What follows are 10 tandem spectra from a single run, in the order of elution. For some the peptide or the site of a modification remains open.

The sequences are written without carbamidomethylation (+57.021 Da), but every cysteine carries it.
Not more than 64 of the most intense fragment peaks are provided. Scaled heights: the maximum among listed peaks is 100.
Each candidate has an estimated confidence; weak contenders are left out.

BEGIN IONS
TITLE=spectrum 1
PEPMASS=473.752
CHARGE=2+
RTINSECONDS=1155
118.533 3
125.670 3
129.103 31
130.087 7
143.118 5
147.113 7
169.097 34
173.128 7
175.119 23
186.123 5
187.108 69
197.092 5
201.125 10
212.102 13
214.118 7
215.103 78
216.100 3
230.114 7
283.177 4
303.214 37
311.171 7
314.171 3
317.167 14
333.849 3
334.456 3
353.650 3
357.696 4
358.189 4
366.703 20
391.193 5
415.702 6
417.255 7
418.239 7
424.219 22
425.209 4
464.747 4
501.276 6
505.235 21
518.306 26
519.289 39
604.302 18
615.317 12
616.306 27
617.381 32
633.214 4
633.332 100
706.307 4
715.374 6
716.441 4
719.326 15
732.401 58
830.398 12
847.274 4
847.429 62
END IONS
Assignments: y1 at 147.113, y2 at 303.214, y3 at 418.239, y4 at 519.289, y5 at 633.332, y5^2 at 317.167, y6 at 732.401, y6^2 at 366.703, y7 at 847.429, y7^2 at 424.219, b2 at 215.103, b3 at 314.171, y1-H2O at 129.103, y1-NH3 at 130.087, y4-H2O at 501.276, y5-H2O at 615.317, y5-NH3 at 616.306, y6-NH3 at 715.374, y6-H2O^2 at 357.696, y6-NH3^2 at 358.189, y7-NH3 at 830.398, y7-NH3^2 at 415.702, b2-H2O at 197.092, a2 at 187.108, prec-H2O^2 at 464.747, internal VN-CO at 186.123, internal VN at 214.118, internal NT at 216.100
Best hit: VDVNTDRK
Probability: 99%
Next best: nothing close
Matched intensity: 71% | Protein match: 45 kDa calcium-binding protein (SDF4, Q9BRK5) | Taxon: Homo sapiens
Another precursor seems to contribute: GATVVTGGKR/2 at m/z 473.28, with y1 at 175.119, b3 at 230.114, y4 at 417.255, y5 at 518.306, y7 at 716.441

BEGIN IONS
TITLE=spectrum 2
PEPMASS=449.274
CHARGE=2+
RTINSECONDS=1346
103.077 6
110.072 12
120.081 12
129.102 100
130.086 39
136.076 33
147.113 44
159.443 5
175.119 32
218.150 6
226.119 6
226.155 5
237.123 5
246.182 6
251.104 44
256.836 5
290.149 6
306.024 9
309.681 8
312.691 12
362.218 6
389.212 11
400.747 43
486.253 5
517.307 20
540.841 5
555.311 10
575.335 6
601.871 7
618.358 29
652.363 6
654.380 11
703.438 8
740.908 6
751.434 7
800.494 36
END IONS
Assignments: no assignments
Best hit: no reliable match

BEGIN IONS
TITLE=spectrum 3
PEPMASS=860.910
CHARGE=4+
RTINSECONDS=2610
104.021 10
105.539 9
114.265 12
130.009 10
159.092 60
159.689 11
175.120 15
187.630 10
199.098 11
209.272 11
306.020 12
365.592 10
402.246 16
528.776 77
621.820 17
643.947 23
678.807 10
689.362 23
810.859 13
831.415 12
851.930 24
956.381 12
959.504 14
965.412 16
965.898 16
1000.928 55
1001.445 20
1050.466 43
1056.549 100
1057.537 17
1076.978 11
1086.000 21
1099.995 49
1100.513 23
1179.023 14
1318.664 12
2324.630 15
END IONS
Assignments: y1 at 175.120, y7 at 831.415, y8 at 959.504, y9 at 1056.549, y9^2 at 528.776, y10^2 at 621.820, b13^2 at 810.859, b16^2 at 965.412, b16^3 at 643.947, b17^2 at 1000.928, b18^2 at 1050.466, b19^2 at 1099.995, imm. W at 159.092
Best hit: EQHGRDESVHRCEPPDAVVWPQNVEQVSR
Probability: 90%
Next best: nothing close
Matched intensity: 59% | Protein match: Probable D-lactate dehydrogenase, mitochondrial (LDHD, Q86WU2) | Taxon: Homo sapiens

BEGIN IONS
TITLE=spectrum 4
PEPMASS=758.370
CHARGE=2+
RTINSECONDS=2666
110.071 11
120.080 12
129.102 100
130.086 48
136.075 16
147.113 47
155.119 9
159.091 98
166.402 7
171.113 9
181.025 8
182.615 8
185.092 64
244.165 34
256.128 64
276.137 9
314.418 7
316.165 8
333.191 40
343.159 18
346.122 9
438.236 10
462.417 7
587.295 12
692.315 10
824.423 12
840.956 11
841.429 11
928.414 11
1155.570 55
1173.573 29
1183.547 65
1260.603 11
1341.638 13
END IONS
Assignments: y1 at 147.113, y2 at 333.191, y5 at 692.315, y9 at 1173.573, y9^2 at 587.295, y10 at 1260.603, b2 at 185.092, b3 at 256.128, b4 at 343.159, b8 at 824.423, b11 at 1183.547, y1-H2O at 129.102, y1-NH3 at 130.086, y2-NH3 at 316.165, y9-H2O at 1155.570, imm. W at 159.091
Best hit: [Acetyl]-AAASPLRDCQAWK
Probability: 99%
Next best: nothing close
Matched intensity: 77% | Protein match: Tetratricopeptide repeat protein 38 (TTC38, Q5R3I4) | Taxon: Homo sapiens

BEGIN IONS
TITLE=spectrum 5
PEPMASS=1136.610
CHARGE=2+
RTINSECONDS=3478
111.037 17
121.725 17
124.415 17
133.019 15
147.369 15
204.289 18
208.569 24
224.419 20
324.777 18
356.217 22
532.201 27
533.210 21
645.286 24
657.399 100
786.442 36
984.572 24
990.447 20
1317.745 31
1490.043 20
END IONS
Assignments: y6 at 657.399, y7 at 786.442, y9 at 984.572, y12 at 1317.745, b3 at 356.217
Best hit: ILELNQEDFSVVVEPGVTRK
Probability: 90%
Next best: nothing close
Matched intensity: 44% | Protein match: Probable D-lactate dehydrogenase, mitochondrial (LDHD, Q86WU2) | Taxon: Homo sapiens

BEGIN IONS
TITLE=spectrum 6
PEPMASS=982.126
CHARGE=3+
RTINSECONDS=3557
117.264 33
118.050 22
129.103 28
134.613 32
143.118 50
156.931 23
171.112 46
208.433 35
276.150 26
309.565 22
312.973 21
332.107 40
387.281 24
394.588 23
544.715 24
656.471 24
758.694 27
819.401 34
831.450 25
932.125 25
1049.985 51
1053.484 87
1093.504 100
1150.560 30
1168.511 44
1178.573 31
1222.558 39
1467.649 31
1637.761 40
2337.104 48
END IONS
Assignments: y2 at 276.150, y9 at 1053.484, y10 at 1168.511, y12 at 1467.649, y14 at 1637.761, y14^2 at 819.401, y18^2 at 1049.985, y19^2 at 1093.504, y21^2 at 1178.573, b2 at 171.112, y1-H2O at 129.103, a2 at 143.118, internal SED at 332.107
Best hit: VASEDSGLSTCTVGLWIDAGSRYENEK
Probability: 90%
Next best: nothing close
Matched intensity: 56% | Protein match: Mitochondrial-processing peptidase subunit beta (PMPCB, O75439) | Taxon: Homo sapiens

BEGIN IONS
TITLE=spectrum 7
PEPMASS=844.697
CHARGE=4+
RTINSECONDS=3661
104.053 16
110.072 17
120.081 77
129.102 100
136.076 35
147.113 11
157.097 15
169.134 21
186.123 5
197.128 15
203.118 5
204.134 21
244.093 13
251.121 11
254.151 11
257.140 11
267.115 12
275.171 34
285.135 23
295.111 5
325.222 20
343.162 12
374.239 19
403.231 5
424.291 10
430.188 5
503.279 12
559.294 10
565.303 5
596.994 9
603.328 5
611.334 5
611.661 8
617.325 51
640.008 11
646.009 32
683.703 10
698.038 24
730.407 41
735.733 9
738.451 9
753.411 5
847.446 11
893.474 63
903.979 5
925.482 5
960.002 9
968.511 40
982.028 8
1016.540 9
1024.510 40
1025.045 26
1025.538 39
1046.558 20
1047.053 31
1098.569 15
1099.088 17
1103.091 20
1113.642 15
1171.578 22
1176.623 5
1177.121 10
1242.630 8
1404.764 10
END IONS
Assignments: y1 at 147.113, y2 at 204.134, y3 at 275.171, y4 at 374.239, y5 at 503.279, y6 at 617.325, y7 at 730.407, y8 at 893.474, y9 at 1024.510, y10 at 1171.578, b2 at 157.097, b3 at 254.151, b18^2 at 925.482, b19^2 at 982.028, b20^2 at 1046.558, b20^3 at 698.038, b21^2 at 1103.091, b21^3 at 735.733, b22^2 at 1176.623, y2-H2O at 186.123, a2 at 129.102, internal VP-CO at 169.134, internal VP at 197.128, internal NE at 244.093, internal MY-CO at 267.115, internal MY at 295.111, internal PVK at 325.222, internal NEV at 343.162, internal VPVK at 424.291, imm. M at 104.053, imm. H at 110.072, imm. F at 120.081, imm. Y at 136.076, b20^2 M+1 at 1047.053, b22^2 M+1 at 1177.121
Best hit: GVPVKVTNVKDGTTHQTSLELFMYLNEVAGK
Probability: 99%
Next best: nothing close
Matched intensity: 69% | Protein match: Argininosuccinate synthase (ASS1, P00966) | Taxon: Homo sapiens

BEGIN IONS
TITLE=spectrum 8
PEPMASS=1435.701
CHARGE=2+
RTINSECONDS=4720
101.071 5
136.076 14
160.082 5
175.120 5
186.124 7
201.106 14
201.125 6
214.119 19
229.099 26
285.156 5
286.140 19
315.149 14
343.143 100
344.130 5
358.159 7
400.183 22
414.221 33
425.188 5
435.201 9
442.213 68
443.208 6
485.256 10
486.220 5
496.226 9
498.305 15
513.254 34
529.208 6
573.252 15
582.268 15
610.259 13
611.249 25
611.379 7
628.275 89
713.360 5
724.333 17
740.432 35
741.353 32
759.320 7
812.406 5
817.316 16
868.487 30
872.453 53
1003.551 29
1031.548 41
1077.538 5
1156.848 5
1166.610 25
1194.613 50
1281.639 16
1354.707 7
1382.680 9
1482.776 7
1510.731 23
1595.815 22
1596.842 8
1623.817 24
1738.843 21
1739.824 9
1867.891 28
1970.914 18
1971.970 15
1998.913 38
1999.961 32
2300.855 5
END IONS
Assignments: y8 at 872.453, b4 at 498.305, b5 at 611.379, b6 at 740.432, b7 at 868.487, b8 at 1031.548, b9 at 1194.613, b10 at 1281.639, b11 at 1382.680, b12 at 1510.731, b13 at 1623.817, b13^2 at 812.406, b14 at 1738.843, b15 at 1867.891, b16 at 1998.913, a8 at 1003.551, a9 at 1166.610, internal NVA at 285.156, internal VAD at 286.140, internal PMN at 343.143, internal DIE at 358.159, internal NVAD at 400.183, internal PMNVAD at 628.275, imm. Q at 101.071, imm. Y at 136.076
Best hit: ILRDIEQYYSTQIDEMPMNVADLI
Probability: 99%
Next best: nothing close
Matched intensity: 56% | Protein match: Eukaryotic initiation factor 4A-III (EIF4A3, P38919) | Taxon: Homo sapiens

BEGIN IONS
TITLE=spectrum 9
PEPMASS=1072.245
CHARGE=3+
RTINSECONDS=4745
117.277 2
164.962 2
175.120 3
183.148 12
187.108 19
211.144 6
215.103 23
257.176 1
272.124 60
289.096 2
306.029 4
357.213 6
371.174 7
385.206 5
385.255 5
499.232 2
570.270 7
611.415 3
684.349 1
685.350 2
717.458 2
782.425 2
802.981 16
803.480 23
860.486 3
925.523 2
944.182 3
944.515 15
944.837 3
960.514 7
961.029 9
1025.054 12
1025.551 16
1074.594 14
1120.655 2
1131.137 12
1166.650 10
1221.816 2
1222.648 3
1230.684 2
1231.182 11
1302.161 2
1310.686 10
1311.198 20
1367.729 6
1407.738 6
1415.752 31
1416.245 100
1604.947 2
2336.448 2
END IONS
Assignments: y1 at 175.120, y3 at 385.255, y5 at 611.415, y10 at 1221.816, y12^2 at 717.458, y14 at 1604.947, y14^2 at 802.981, y15^2 at 860.486, y17^2 at 960.514, y18^2 at 1025.054, y19^2 at 1074.594, y20^2 at 1131.137, y21^2 at 1166.650, y22^2 at 1230.684, y23^2 at 1310.686, b2 at 215.103, b3 at 272.124, b4 at 385.206, b26^2 at 1415.752, y23-NH3^2 at 1302.161, a2 at 187.108, a4 at 357.213, internal LP-CO at 183.148, internal LP at 211.144, internal CQ at 289.096, internal PLC at 371.174, internal PLCQ at 499.232, internal PLCQA at 570.270, y14^2 M+1 at 803.480, y18^2 M+1 at 1025.551, y23^2 M+1 at 1311.198, b26^2 M+1 at 1416.245
Best hit: DVGLPLCQALVEAEDGNPDRVLELLLPIR
Probability: 99%
Next best: nothing close
Matched intensity: 85% | Protein match: Tetratricopeptide repeat protein 38 (TTC38, Q5R3I4) | Taxon: Homo sapiens

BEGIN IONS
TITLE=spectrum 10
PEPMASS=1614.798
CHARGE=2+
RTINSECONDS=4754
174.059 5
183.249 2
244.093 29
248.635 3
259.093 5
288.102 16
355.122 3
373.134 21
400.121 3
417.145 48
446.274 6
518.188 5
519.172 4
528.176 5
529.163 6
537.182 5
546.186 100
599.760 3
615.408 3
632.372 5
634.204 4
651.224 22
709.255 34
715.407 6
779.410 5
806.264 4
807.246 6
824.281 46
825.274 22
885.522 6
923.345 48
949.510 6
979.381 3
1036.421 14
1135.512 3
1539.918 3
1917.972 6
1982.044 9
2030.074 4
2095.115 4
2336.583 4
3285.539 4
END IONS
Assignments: y4 at 446.274, y6 at 632.372, y7 at 779.410, y9 at 949.510, b1 at 174.059, b2 at 288.102, b3 at 417.145, b4 at 546.186, b5 at 709.255, b6 at 824.281, b7 at 923.345, b8 at 1036.421, b9 at 1135.512, y7-CH4SO at 715.407, y9-CH4SO at 885.522, b3-NH3 at 400.121, b4-H2O at 528.176, b4-NH3 at 529.163, b6-H2O at 806.264, b6-NH3 at 807.246, internal NE at 244.093, internal EE at 259.093, internal NEE at 373.134, internal EEYD at 537.182
Best hit: [Acetyl]-MNEEYDVIVLGTGLTECILSGIM[Oxidation]SVNGKK
Probability: 90%
Next best: nothing close
Matched intensity: 80% | Protein match: Rab GDP dissociation inhibitor beta (GDI2, P50395) | Taxon: Homo sapiens

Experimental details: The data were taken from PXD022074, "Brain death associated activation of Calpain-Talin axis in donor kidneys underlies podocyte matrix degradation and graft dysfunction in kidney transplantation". The origin of the sample is Homo sapiens. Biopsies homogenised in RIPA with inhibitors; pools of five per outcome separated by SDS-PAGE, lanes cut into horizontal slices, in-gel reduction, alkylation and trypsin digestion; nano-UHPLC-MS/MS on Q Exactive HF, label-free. Experimental condition: run type: fraction series; material: kidney cortex biopsy, pooled; fraction: gel slice 14. The peptides come from proteins digested with trypsin. Spectrometer: Q Exactive HF.